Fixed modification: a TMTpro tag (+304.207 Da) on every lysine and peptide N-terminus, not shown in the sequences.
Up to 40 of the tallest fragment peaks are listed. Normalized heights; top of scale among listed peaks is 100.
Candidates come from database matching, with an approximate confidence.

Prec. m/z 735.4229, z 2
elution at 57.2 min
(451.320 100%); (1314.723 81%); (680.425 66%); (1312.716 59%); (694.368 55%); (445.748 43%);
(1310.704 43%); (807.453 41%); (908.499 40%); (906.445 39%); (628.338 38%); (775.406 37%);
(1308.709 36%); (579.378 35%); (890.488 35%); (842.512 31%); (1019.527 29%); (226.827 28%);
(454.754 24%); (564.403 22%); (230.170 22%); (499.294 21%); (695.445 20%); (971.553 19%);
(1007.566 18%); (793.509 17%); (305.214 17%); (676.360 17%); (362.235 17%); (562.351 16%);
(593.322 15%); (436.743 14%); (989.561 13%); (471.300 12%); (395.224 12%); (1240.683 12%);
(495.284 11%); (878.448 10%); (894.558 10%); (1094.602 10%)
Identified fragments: 305.214 whole tag; 362.235 b1; 451.320 y1; 471.300 a2; 499.294 b2; 564.403 y2; 628.338 b3; 695.445 y3; 775.406 b4; 842.512 y4; 878.448 a5; 906.445 b5; 971.553 y5; 1019.527 b6
Ranking: {"GHEFMLK": "99%"}
Mods: only the fixed ones | Calculated monoisotopic mass: 1468.8358 Da | Precursor error: -3.1 ppm | Share of listed intensity explained: 35% | Cleavages seen: 6 of 6 | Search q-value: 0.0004 | Residues whose order the peaks leave open: none

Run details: Digestion was done with trypsin. The data come from Orbitrap Fusion Lumos.